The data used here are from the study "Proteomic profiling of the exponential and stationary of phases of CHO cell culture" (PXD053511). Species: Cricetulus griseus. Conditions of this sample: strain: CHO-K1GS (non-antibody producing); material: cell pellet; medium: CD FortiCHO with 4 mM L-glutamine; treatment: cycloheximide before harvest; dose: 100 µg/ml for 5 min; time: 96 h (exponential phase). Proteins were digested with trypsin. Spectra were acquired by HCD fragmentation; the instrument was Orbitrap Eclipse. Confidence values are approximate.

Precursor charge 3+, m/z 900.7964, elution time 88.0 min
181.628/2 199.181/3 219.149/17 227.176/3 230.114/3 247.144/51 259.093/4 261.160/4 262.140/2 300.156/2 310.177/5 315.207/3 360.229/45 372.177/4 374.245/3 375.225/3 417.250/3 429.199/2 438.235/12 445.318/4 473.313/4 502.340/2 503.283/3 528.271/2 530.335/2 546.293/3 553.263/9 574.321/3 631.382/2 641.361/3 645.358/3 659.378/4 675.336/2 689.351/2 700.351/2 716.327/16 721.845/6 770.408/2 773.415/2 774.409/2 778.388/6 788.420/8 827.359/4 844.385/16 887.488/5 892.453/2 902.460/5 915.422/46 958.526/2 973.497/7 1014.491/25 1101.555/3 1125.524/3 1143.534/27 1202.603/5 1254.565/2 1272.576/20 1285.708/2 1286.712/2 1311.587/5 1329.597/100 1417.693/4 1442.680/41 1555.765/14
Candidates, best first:
  EELINTLQTQLSQTQAEQAAQLDK (prob. 90%)
PTMs: none
Formula: C113H190N32O44
Mass error: +2.2 ppm
Matched intensity: 8%
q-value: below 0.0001
Precursor neutral mass: 2699.367 Da
Order not shown by the fragments: I4-T6, L7-L11, S12-Q13, D23-K24
Peaks accounted for:
- 259.093: b_2
- 262.140: y_2
- 372.177: b_3
- 375.225: y_3
- 503.283: y_4
- 574.321: y_5
- 645.358: y_6
- 700.351: b_6
- 773.415: y_7
- 902.460: y_8
- 973.497: y_9
- 1101.555: y_10
- 1202.603: y_11
- 1417.693: y_13